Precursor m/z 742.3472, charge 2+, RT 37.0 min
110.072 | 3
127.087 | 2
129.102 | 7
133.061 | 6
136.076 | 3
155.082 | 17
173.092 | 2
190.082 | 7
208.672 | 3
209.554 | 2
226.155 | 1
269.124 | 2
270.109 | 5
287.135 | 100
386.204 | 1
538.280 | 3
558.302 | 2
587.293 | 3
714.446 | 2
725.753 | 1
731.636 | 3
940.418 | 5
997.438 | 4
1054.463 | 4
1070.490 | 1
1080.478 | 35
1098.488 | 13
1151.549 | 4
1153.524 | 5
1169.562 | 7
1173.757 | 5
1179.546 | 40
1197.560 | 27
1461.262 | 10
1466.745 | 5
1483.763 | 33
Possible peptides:
* VAVMHGDTEGTVPGN, probability 0.99
Mods: none
Elemental formula: C61H98N18O23S
Precursor error: +1.7 ppm
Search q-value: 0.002
From protein: EH domain-containing protein 2 (EHD2, Q9NZN4)
Species: Homo sapiens
Measured neutral mass: 1482.680 Da
Annotated peaks:
110.072 | 3 "Imm-H"
127.087 | 2 "int. PG-CO"
129.102 | 7 "n/a"
133.061 | 6 "y1"
136.076 | 3 "n/a"
155.082 | 17 "int. PG"
173.092 | 2 "n/a"
190.082 | 7 "y2"
208.672 | 3 "n/a"
209.554 | 2 "n/a"
226.155 | 1 "n/a"
269.124 | 2 "y3-H2O"
270.109 | 5 "y3-NH3"
287.135 | 100 "y3"
386.204 | 1 "y4"
538.280 | 3 "b5"
558.302 | 2 "n/a"
587.293 | 3 "n/a"
714.446 | 2 "n/a"
725.753 | 1 "n/a"
731.636 | 3 "n/a"
940.418 | 5 "b9"
997.438 | 4 "b10"
1054.463 | 4 "n/a"
1070.490 | 1 "a11"
1080.478 | 35 "b11-H2O"
1098.488 | 13 "b11"
1151.549 | 4 "n/a"
1153.524 | 5 "n/a"
1169.562 | 7 "a12"
1173.757 | 5 "n/a"
1179.546 | 40 "b12-H2O"
1197.560 | 27 "b12"
1461.262 | 10 "n/a"
1466.745 | 5 "n/a"
1483.763 | 33 "n/a"

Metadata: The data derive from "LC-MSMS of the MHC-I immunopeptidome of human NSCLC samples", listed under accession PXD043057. Species: Homo sapiens. Conditions of this sample: material: lung tumor tissue; clinical group: non-small cell lung carcinoma; extract: MHC class I immunoprecipitation (W6/32), eluted peptides. Peptides analyzed as is, no protease digest. These spectra were measured on orbitrap.